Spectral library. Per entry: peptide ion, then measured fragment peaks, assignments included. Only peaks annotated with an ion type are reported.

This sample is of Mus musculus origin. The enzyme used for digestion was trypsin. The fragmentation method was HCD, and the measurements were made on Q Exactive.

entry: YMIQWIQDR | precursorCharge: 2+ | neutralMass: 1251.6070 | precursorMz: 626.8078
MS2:
101.072 | 22 Imm-Q
104.053 | 14 Imm-M
136.076 | 75 Imm-Y
175.119 | 83 y1
242.150 | 21 internal IQ
267.116 | 100 a2
295.111 | 74 b2
414.212 | 10 y6-H2O^2+
418.207 | 20 y3
531.289 | 37 y4
717.372 | 72 y5
828.401 | 12 y6-NH3
845.428 | 57 y6
958.515 | 62 y7
Confidence in the match: very likely, 90%